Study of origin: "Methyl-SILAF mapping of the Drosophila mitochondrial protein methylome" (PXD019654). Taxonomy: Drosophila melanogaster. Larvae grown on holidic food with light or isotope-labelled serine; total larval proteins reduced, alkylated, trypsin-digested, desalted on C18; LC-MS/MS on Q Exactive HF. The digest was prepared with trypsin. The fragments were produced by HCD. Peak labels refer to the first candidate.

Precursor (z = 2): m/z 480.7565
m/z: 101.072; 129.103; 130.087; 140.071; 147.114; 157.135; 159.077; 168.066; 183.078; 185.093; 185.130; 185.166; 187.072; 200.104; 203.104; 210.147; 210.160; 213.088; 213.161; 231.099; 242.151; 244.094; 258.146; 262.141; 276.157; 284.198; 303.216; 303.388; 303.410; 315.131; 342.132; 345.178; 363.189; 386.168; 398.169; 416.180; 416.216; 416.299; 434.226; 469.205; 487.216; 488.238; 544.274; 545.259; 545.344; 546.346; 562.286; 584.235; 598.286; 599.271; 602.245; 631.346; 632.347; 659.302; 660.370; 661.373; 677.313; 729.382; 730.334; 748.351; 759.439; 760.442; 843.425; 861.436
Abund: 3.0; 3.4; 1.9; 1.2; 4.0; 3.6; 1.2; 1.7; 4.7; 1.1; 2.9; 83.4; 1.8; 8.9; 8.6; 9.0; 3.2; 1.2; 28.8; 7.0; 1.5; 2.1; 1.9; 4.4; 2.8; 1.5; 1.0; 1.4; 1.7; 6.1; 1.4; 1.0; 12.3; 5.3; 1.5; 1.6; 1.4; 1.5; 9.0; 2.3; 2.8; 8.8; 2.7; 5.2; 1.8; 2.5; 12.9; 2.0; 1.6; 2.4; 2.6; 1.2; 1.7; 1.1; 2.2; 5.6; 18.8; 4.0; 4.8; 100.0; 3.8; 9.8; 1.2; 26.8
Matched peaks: 147.114 -> y1, 262.141 -> y2, 363.189 -> y3, 434.226 -> y4, 562.286 -> y5, 677.313 -> y6, 748.351 -> y7, 861.436 -> y8, 213.161 -> b2, 284.198 -> b3, 129.103 -> y1-H2O, 130.087 -> y1-NH3, 345.178 -> y3-H2O, 416.216 -> y4-H2O, 544.274 -> y5-H2O, 545.259 -> y5-NH3, 659.302 -> y6-H2O, 730.334 -> y7-H2O, 843.425 -> y8-H2O, 185.166 -> a2, 157.135 -> int. LA-CO, 159.077 -> int. AD-CO, 185.130 -> int. LA, 187.072 -> int. AD, 244.094 -> int. DQ, 315.131 -> int. ADQ, 386.168 -> int. ADQA, 416.180 -> int. DQAT, 101.072 -> imm. Q
First choice: VLADQATDK
Match confidence: high, 99%
Also possible: n/a
Modified residues: none
Chemical formula: C40H69N11O16
Monoisotopic mass: 959.4924 Da
Organism: Drosophila melanogaster
Measured neutral mass: 959.498 Da
Further peaks fit a co-eluting peptide: AQVDEIRK (2+, m/z 479.77): 200.104 -> b2, 303.216 -> y2, 416.299 -> y3, 545.344 -> y4, 660.370 -> y5, 759.439 -> y6